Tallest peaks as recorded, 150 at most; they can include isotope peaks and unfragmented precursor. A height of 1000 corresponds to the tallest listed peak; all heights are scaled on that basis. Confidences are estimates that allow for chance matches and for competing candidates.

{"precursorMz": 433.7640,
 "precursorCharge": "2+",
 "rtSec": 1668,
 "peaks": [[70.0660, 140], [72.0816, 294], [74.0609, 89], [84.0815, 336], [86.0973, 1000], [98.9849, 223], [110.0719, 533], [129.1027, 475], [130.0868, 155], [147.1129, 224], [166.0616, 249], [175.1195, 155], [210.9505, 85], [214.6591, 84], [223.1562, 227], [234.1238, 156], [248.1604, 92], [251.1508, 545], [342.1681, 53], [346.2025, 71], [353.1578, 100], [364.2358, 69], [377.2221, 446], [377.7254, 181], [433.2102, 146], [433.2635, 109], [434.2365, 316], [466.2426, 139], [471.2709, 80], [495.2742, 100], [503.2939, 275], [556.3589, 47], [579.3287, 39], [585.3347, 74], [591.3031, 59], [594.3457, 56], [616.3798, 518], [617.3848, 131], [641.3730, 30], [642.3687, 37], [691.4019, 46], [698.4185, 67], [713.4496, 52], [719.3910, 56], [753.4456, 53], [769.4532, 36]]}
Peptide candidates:
#1 LHLNTIR (confident)
Calculated mass: 865.5134 Da; Error: +0.1 ppm; Share of listed intensity explained: 50%; Bond coverage: 5 of 6; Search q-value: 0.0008; Taxon: Plasmodium falciparum; Order not fixed by the main ion series: N4-T5
Annotated peaks:
L/I immonium: 86.0973
b2: 251.1508
H immonium: 110.0719
y5: 616.3798
y6(2+): 377.2221
y4: 503.2939
a2: 223.1562
y6(2+) isotope: 377.7254
y1: 175.1195
y5 isotope: 617.3848
T immonium: 74.0609
b3: 364.2358
y6: 753.4456
b5: 579.3287
Further peaks fit a co-eluting peptide: HTNILKDDITK (3+, m/z 433.24): y1 147.1129, y2 248.1604, b3 353.1578, b4 466.2426, y5 591.3031, y6 719.3910

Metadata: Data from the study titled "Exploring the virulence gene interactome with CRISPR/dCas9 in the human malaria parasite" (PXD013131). The sample was taken from Plasmodium falciparum 3D7. Formaldehyde cross-linked ring-stage parasites, nuclear chromatin sonicated, anti-HA immunoprecipitation of dCas9-3HA, on-bead trypsin/LysC digestion, C18 StageTip desalting; nanoLC-MS/MS data-dependent label-free on Q Exactive HF-X. The sample: strain: 3D7. Proteins were proteolysed with trypsin. How were the spectra acquired? On Q Exactive HF-X, using HCD.